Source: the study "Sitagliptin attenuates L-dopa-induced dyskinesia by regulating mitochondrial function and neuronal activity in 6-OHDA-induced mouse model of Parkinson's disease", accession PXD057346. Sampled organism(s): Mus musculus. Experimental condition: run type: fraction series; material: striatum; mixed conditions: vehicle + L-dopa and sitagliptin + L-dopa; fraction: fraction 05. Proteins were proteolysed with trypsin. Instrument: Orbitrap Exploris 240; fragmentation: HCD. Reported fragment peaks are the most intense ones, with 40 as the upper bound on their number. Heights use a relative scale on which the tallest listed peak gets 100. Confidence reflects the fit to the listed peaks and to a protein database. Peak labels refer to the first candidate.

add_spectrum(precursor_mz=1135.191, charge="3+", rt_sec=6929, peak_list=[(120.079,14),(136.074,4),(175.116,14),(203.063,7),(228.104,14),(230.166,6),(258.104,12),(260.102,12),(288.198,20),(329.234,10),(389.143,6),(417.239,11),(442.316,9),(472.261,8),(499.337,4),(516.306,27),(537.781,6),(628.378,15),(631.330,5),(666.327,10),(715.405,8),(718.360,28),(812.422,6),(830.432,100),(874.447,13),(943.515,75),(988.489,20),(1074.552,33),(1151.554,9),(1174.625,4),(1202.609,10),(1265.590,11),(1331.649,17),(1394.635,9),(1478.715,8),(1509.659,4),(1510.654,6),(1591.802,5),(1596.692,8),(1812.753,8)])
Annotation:
mz,ion
120.08,immonium F
136.07,immonium Y
175.12,y1
203.06,int(SD)
230.17,tag ion
258.10,int(QE)
260.10,int(MQ)
288.20,y2
329.23,b1
389.14,int(MQE)
417.24,y3
442.32,b2
499.34,b3
516.31,y4
628.38,b4
631.33,y5
715.41,b5
718.36,y6
812.42,b6-H2O
830.43,b6
874.45,y8
943.52,b7
988.49,y9
1074.55,b8
1151.55,y10
1202.61,b9
1265.59,y11
1331.65,b10
1394.64,y12
1478.72,b11
1509.66,y13
1510.65,y13 iso1
1591.80,b12
1596.69,y14
1812.75,y16
Peptide call: (+229.16)-VIGESDIMQEFLSESDENYNGVSDVELR
Match confidence: 0.99
Modifications: a TMT 6/10/11-plex tag on the N-terminus | Calculated mass: 3402.5976 Da | Intensity explained: 93% | Protein: Sorting nexin-27 (Snx27, Q3UHD6) | Measured neutral mass: 3402.551 Da | Order not shown by the fragments: S13-E14, G21-V22